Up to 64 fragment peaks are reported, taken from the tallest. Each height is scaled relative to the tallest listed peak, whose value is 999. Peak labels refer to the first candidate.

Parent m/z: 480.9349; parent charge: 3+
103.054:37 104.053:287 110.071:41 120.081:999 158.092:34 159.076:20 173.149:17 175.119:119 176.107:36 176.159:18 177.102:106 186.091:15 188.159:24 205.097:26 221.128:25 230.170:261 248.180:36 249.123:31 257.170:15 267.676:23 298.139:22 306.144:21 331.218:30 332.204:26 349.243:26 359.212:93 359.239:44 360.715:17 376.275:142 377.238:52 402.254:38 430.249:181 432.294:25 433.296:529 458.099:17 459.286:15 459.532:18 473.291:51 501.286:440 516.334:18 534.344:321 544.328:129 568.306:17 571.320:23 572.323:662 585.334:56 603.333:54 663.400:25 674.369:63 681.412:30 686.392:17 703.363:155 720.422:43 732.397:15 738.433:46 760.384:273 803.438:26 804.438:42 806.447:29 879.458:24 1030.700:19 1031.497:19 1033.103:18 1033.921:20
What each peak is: immonium M 104.05, immonium F 120.08, internal TG 159.08, internal GF-CO 177.10, internal GF 205.10, internal FT-CO 221.13, intact tag 230.17, internal FT 249.12, y3++ 267.68, internal GFT 306.14, a1+ 331.22, y4-H2O++ 332.20, b1+ 359.21, y5-H2O++ 360.72, y1+ 376.28, a2+ 402.25, b2+ 430.25, y2+ 433.30, a3+ 473.29, b3+ 501.29, y3-H2O+ 516.33, y3+ 534.34, a4+ 544.33, b4+ 572.32, y4-H2O+ 663.40, y4+ 681.41, b5+ 703.36, y5-H2O+ 720.42, y5+ 738.43, b6+ 760.38
Ranked matches:
* (tmt)-EAAAMGFTGK(tmt) | 99%
Modified residues: a TMT 6/10/11-plex tag on the N-terminus and a TMT 6/10/11-plex tag on K10
Molecular formula: C58[13C]8H107N13[15N]2O18S
Monoisotopic mass: 1439.7848 Da
Precursor mass error: -1.4 ppm
Matched intensity: 83%
Backbone bonds with an ion: 9 of 9

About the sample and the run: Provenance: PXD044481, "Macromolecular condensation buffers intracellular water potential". Derived from Mus musculus. Sample details: material: primary lung fibroblasts; tmt channels: control, hypoosmotic, hyperosmotic, low temperature, high temperature (duplicates) mixed in one run. Proteolysis: trypsin. Precursors were fragmented using HCD; instrument: Q Exactive.